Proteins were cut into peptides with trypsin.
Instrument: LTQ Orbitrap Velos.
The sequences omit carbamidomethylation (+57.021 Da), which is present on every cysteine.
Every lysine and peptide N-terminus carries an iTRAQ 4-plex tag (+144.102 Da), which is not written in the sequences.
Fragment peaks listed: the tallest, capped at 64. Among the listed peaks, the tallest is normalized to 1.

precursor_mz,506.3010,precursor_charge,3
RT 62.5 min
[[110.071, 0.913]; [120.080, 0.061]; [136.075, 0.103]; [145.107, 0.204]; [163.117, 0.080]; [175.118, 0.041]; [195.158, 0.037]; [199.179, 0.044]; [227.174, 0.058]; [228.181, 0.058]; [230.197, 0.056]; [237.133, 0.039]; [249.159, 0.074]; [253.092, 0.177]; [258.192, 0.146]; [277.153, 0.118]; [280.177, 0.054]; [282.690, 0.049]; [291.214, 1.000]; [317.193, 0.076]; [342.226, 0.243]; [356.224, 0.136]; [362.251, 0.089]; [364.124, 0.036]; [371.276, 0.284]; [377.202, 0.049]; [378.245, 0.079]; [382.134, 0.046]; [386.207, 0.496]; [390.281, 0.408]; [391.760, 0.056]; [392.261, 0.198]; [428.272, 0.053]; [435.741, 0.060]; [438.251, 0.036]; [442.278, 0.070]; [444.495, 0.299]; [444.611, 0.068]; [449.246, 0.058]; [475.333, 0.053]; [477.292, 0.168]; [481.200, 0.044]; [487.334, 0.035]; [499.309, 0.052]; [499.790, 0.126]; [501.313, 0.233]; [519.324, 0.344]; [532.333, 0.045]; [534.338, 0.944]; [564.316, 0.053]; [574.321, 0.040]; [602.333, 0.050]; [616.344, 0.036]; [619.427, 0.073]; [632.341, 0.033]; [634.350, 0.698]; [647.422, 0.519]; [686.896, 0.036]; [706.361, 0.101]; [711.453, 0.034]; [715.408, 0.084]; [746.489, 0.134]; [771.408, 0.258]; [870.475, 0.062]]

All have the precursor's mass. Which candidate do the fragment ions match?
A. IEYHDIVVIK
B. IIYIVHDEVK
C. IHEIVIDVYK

IIYIVHDEVK, labeled B.

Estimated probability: 99%
Peak identities: imm. H (110.07), imm. Y (136.08), whole tag (145.11), a1 (230.20), int(VH) (237.13), int(IY-CO) (249.16), int(HD) (253.09), b1 (258.19), int(IY) (277.15), y1 (291.21), int(HDE-H2O) (364.12), b2 (371.28), y5-H2O^2+ (377.20), int(HDE) (382.13), y5^2+ (386.21), y2 (390.28), y6^2+ (435.74), b6^2+ (442.28), int(VHDE) (481.20), b7^2+ (499.79), y3-H2O (501.31), y3 (519.32), b3 (534.34), b8^2+ (564.32), y4-H2O (616.34), a4 (619.43), y4 (634.35), b4 (647.42), b5 (746.49), y5 (771.41), y6 (870.48)